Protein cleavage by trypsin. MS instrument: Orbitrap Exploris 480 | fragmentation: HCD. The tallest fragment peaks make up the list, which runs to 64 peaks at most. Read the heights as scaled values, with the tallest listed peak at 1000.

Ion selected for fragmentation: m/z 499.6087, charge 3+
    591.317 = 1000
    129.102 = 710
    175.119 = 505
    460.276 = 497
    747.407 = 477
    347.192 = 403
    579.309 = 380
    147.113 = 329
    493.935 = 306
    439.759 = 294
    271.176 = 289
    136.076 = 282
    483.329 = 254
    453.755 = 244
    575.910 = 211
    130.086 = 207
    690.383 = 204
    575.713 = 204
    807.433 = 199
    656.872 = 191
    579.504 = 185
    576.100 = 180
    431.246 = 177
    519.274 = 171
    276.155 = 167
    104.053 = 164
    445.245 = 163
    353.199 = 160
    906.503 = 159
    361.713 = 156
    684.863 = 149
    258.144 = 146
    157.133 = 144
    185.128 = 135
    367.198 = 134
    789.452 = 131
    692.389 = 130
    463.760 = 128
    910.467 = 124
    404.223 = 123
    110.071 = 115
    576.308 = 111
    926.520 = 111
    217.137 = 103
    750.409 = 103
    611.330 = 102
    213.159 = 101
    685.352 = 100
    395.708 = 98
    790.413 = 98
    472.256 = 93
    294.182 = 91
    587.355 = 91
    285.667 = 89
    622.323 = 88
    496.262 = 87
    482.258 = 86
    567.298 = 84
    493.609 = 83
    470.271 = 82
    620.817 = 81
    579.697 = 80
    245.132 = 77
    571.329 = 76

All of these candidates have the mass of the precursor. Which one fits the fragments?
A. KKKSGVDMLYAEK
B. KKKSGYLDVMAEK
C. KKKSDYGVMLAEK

Chosen: C (KKKSDYGVMLAEK). How many b and y ions does each candidate match? 7 for A, 7 for B and 20 for C.

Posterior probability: 0.99
Ion assignments:
  104.053 imm. M
  129.102 b2^2
  130.086 y1-NH3
  136.076 imm. Y
  147.113 y1
  157.133 int(LA-CO)
  185.128 int(LA)
  217.137 int(ML-CO)
  245.132 int(ML)
  258.144 y2-H2O
  276.155 y2
  285.667 b5-NH3^2
  294.182 b5^2
  347.192 y3
  367.198 b6-NH3^2
  395.708 b7-NH3^2
  404.223 b7^2
  445.245 b8-NH3^2
  453.755 b8^2
  460.276 y4
  493.609 precursor-H2O^3
  493.935 precursor-NH3^3
  519.274 b9^2
  567.298 b10-NH3^2
  587.355 b5
  591.317 y5
  611.330 b11^2
  620.817 y11^2
  684.863 y12^2
  690.383 y6
  747.407 y7
  750.409 b6
  790.413 b7-NH3
  807.433 b7
  906.503 b8
  910.467 y8